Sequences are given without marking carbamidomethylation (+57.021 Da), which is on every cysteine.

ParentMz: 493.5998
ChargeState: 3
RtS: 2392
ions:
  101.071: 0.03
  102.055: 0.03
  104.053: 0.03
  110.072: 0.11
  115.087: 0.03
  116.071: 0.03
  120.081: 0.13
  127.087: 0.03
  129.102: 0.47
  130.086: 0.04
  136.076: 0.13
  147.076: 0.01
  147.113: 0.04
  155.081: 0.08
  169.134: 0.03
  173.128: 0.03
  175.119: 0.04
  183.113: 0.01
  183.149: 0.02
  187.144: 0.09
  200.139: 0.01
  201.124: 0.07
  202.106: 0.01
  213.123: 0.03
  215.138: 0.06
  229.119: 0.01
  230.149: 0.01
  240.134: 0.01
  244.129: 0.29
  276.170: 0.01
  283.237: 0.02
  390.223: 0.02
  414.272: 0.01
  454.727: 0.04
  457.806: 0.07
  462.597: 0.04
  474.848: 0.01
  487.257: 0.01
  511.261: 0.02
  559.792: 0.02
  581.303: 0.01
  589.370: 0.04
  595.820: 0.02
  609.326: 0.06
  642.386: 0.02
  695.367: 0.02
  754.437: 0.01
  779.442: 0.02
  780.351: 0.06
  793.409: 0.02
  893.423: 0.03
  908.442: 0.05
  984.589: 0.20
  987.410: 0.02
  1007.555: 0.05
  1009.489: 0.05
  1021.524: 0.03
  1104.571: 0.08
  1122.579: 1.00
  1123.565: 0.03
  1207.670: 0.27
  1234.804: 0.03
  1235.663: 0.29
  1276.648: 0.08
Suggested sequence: LTKAVEHLDDLPGA 99%
PTMs: none; Chemical formula: C65H107N17O22; Matched intensity: 56%; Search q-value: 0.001; Species: Bos taurus; Order not fixed by the main ion series: L1-T2, K3-A4, V5-E6, L8-D9
Fragment matches: immonium E (102.06) | immonium H (110.07) | internal PG-CO (127.09) | y2 (147.08) | internal PG (155.08) | a2 (187.14) | internal KA (200.14) | internal VE-CO (201.12) | b2 (215.14) | internal VE (229.12) | internal TK (230.15) | y3 (244.13) | b7++ (390.22) | b4 (414.27) | b11-H2O++ (609.33) | b6 (642.39) | b13++ (695.37) | b7 (779.44) | b9 (1007.56) | b10-H2O (1104.57) | b10 (1122.58) | a11 (1207.67) | b11 (1235.66)

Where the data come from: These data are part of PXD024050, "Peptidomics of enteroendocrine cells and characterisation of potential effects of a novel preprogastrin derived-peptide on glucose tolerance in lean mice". Taxonomy: Mus musculus. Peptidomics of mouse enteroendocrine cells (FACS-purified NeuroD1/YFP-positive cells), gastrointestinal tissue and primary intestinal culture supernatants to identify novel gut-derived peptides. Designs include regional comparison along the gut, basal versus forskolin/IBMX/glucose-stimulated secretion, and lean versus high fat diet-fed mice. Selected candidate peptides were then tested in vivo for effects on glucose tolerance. Measurement was carried out with no protease digestion. The mass spectrometer used for acquisition was Q Exactive.